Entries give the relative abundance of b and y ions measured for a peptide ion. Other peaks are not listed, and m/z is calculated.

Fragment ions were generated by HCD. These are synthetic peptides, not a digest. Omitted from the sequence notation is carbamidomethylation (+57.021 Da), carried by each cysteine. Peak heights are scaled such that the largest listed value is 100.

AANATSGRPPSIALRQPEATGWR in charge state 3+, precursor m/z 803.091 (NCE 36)
143.081 21 b2
175.119 69 y1
257.124 52 b3
328.162 16 b4
519.267 14 y4
590.305 25 y5
719.347 17 y6
729.364 29 b8
732.408 44 b15^2+
791.428 27 y14^2+
796.437 18 b16^2+
816.400 67 y7
839.955 100 y15^2+
909.484 23 b18^2+
944.458 33 y8
1024.038 21 b21^2+
1117.077 37 b22^2+

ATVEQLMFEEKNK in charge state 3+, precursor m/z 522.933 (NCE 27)
147.113 4 y1
173.092 21 b2
261.156 2 y2
389.251 2 y3
463.226 3 y7^2+
518.293 7 y4
519.768 3 y8^2+
583.797 18 y9^2+
647.336 8 y5
648.319 62 y10^2+
697.853 100 y11^2+
748.377 19 y12^2+
794.404 17 y6
925.445 16 y7
1038.529 11 y8
1166.587 2 y9

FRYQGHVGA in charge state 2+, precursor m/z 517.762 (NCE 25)
147.076 2 y2
246.145 17 y3
304.177 2 b2
383.204 2 y4
395.193 100 b6^2+
440.225 4 y5
444.727 86 b7^2+
467.240 1 b3
473.238 34 b8^2+
595.299 6 b4
652.320 6 b5
731.347 3 y7
789.379 47 b6
888.448 2 b7

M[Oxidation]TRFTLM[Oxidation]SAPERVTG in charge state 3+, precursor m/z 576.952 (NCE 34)
177.087 3 y2
327.157 3 b5^2+
329.680 18 y6^2+
365.198 1 y7^2+
383.699 4 b6^2+
405.191 2 b3
432.257 5 y4
457.217 10 b7^2+
500.733 2 b8^2+
552.260 2 b4
561.299 6 y5
653.308 13 b5
658.352 100 y6
729.389 6 y7
766.392 27 b6
816.421 18 y8
913.427 2 b7
963.456 2 y9
1000.459 1 b8
1071.496 1 b9

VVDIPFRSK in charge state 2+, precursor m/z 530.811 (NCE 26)
147.113 4 y1
199.144 20 b2
234.145 1 y2
314.171 57 b3
317.687 4 y5^2+
374.229 8 y6^2+
427.255 7 b4
431.743 9 y7^2+
481.277 13 y8^2+
537.314 2 y4
634.367 100 y5
747.451 15 y6
862.478 66 y7
961.547 5 y8

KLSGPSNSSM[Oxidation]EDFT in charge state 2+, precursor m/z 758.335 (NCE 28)
120.066 21 y1
242.186 32 b2
267.134 88 y2
329.218 37 b3
342.687 1 b7^2+
382.161 2 y3
386.240 20 b4
429.719 2 b9^2+
483.293 4 b5
503.237 13 b10^2+
511.203 6 y4
567.758 19 b11^2+
570.325 19 b6
625.272 100 b12^2+
684.367 37 b7
698.806 17 b13^2+
745.271 2 y6
771.400 30 b8
832.303 2 y7
858.432 32 b9
1005.467 27 b10
1130.431 4 y10
1134.510 24 b11
1187.452 4 y11
1249.536 71 b12
1274.484 2 y12

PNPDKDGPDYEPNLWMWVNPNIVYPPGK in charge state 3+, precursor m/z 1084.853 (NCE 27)
147.113 2 y1
204.134 2 y2
212.103 21 b2
301.187 9 y3
309.156 1 b3
398.240 100 y4
424.183 2 b4
492.779 3 y9^2+
549.801 1 y10^2+
552.278 4 b5
561.303 16 y5
614.759 1 b11^2+
660.372 5 y6
667.305 4 b6
692.375 1 y12^2+
720.307 4 b13^2+
776.849 10 b14^2+
869.889 9 b15^2+
887.499 2 y8
935.409 12 b16^2+
936.406 8 b9
984.551 25 y9
1013.024 2 y17^2+
1028.449 8 b17^2+
1077.983 5 b18^2+
1098.594 22 y10
1135.005 7 b19^2+
1197.663 14 y11
1228.512 16 b11
1383.742 14 y12
1439.607 2 b13
1514.782 9 y13
1552.691 3 b14
1700.862 2 y14

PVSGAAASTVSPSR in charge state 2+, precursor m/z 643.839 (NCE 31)
175.119 5 y1
197.128 53 b2
262.151 1 y2
284.160 21 b3
341.182 10 b4
359.204 9 y3
367.196 1 y7^2+
412.219 17 b5
438.233 1 y9^2+
446.236 17 y4
483.256 14 b6
545.304 7 y5
545.778 2 y12^2+
554.293 8 b7
595.312 3 y13^2+
641.325 3 b8
646.352 12 y6
733.384 34 y7
742.373 2 b9
804.421 33 y8
875.458 36 y9
946.495 10 y10
1003.517 20 y11
1090.549 100 y12
1189.617 10 y13

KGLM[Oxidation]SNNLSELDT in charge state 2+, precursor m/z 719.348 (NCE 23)
120.066 7 y1
235.092 38 y2
299.208 3 b3
348.177 21 y3
381.184 2 b7^2+
437.726 19 b8^2+
446.243 5 b4
477.219 7 y4
481.242 14 b9^2+
533.275 2 b5
545.763 48 b10^2+
564.251 11 y5
602.306 28 b11^2+
647.318 3 b6
659.819 55 b12^2+
677.335 2 y6
761.361 21 b7
874.445 63 b8
961.477 34 b9
992.453 2 y9
1090.520 100 b10
1203.604 38 b11
1318.631 3 b12

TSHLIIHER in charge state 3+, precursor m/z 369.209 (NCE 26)
175.119 30 y1
189.087 20 b2
221.114 40 y3^2+
277.656 17 y4^2+
304.162 49 y2
326.146 18 b3
334.198 11 y5^2+
390.740 25 y6^2+
439.230 22 b4
441.220 100 y3
459.269 66 y7^2+
502.785 26 y8^2+
552.314 22 b5
554.305 54 y4
667.389 46 y5
780.473 29 y6